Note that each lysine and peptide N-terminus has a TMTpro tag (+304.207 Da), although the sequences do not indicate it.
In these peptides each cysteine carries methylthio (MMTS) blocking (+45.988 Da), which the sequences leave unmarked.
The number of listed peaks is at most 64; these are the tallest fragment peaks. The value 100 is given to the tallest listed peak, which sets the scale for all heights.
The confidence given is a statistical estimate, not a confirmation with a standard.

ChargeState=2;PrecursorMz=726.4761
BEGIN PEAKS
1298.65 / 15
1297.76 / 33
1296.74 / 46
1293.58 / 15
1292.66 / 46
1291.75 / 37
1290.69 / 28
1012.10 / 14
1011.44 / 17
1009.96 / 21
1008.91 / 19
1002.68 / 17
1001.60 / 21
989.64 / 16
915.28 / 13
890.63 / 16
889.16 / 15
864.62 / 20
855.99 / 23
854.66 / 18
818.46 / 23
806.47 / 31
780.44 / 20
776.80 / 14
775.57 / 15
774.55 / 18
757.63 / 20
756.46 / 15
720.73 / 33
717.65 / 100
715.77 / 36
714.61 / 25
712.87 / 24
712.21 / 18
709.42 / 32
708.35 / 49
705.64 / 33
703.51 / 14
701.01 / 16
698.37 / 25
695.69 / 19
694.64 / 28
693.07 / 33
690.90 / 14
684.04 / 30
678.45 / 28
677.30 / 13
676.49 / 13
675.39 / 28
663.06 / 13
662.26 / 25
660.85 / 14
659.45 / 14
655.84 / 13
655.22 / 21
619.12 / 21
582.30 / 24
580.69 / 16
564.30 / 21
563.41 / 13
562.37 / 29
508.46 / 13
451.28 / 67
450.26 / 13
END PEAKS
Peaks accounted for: y1 +K = 451.28, y2 +L = 564.30, y3 +N = 678.45, y5 +LV = 890.63, y6 +V = 989.64, b3 +SAV = 562.37, b4 +L = 675.39, b5 +V = 774.55, b7 +NL = 1001.60, b5-H2O = 756.46, precursor-H2O++ = 717.65, b3 isotope = 563.41, b4 isotope = 676.49, b7 isotope = 1002.68
Putative peptide: SAVLVNLK
Match confidence: almost certain, 98%
Modifications: only the fixed ones
Precursor error: +0.6 ppm
Share of listed intensity explained: 26%
Bonds covered: 6 of 7
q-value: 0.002
Stretches of unproven order: S1-A2

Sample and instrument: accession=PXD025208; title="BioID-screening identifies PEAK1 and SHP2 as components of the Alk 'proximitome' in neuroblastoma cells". The material is from Homo sapiens. The sample: strain: neuroblastoma cell line expressing inducible ALK-BirA*; material: cells; extract: streptavidin pull-down of biotinylated proteins. The proteins were cleaved with trypsin. Instrument = Orbitrap Fusion Lumos; fragmentation = CID. Expect fragment mass errors of up to 0.5 m/z.